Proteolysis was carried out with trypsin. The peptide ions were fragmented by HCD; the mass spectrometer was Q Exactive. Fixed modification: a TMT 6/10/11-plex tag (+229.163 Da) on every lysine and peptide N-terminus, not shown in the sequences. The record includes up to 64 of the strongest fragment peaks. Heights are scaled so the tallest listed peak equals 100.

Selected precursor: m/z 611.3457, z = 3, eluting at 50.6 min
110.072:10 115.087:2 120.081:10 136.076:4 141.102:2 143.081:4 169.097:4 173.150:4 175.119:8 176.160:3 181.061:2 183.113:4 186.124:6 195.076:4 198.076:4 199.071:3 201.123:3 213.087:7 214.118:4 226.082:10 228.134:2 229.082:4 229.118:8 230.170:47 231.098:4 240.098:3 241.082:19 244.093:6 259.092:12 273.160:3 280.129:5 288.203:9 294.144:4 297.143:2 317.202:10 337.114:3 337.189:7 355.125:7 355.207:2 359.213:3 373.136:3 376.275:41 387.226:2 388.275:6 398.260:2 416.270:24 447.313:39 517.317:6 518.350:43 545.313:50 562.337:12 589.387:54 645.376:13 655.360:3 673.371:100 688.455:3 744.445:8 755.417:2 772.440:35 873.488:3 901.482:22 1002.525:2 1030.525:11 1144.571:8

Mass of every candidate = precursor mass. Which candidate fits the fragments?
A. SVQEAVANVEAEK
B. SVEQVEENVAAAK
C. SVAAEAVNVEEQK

Chosen: B (SVEQVEENVAAAK). Number of matched b and y ions: 4 for A, 13 for B and 4 for C.

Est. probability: 0.99
Identified fragments: 115.087 int AA-CO | 143.081 int AA | 186.124 int NV-CO | 201.123 int VE-CO | 214.118 int NV | 226.082 int EN-H2O | 228.134 int QV | 229.118 int VE | 230.170 whole tag | 231.098 int EE-CO | 241.082 int EE-H2O | 244.093 int EN | 259.092 int EE | 317.202 b1 | 355.125 int EEN-H2O | 373.136 int EEN | 376.275 y1 | 388.275 a2 | 398.260 b2-H2O | 416.270 b2 | 447.313 y2 | 517.317 a3 | 518.350 y3 | 545.313 b3 | 589.387 y4 | 645.376 a4 | 655.360 b4-H2O | 673.371 b4 | 688.455 y5 | 744.445 a5 | 755.417 b5-NH3 | 772.440 b5 | 873.488 a6 | 901.482 b6 | 1002.525 a7 | 1030.525 b7 | 1144.571 b8